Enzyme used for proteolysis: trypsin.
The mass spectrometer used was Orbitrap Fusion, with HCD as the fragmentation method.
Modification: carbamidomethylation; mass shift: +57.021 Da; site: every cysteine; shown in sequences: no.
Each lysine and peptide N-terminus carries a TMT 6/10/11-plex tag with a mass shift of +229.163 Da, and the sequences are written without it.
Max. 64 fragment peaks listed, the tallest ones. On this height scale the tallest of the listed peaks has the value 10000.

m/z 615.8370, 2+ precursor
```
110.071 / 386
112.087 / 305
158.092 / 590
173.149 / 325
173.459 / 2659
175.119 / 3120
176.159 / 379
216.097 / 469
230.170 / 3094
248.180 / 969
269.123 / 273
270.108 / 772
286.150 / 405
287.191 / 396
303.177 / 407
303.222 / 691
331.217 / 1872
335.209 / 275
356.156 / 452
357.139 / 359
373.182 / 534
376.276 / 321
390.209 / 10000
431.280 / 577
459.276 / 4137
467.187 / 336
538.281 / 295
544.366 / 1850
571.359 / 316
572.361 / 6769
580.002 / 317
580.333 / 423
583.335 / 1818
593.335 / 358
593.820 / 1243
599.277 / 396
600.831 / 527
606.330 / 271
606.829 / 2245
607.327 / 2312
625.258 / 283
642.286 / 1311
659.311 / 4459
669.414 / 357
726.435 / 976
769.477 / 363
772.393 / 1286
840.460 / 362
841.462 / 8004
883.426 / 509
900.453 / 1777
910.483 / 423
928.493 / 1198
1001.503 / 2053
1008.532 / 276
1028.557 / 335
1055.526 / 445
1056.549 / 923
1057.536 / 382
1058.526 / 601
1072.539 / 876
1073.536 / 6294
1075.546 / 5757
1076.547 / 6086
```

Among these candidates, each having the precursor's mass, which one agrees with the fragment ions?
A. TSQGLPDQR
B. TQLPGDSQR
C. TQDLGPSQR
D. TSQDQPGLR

B. Matched b and y ions by option: 6 for A, 14 for B, 10 for C and 4 for D.

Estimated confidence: 99%
Interpreted peaks:
- y1+, 175.119
- y2+, 303.177
- y3+, 390.209
- y6+, 659.311
- y7+, 772.393
- y8+, 900.453
- b1+, 331.217
- b2+, 459.276
- b3+, 572.361
- b4+, 669.414
- b5+, 726.435
- b6+, 841.462
- b7+, 928.493
- b8+, 1056.549
- y1-NH3+, 158.092
- y2-NH3+, 286.150
- y3-NH3+, 373.182
- y6-NH3+, 642.286
- y8-NH3+, 883.426
- b7-H2O+, 910.483
- a1+, 303.222
- a2+, 431.280
- a3+, 544.366
- a8+, 1028.557
- precursor-H2O++, 606.829
- precursor-NH3++, 607.327
- int SQ, 216.097
- int PGD, 270.108
- int PGDS, 357.139
- imm R-NH3, 112.087
- cleaved tag, 230.170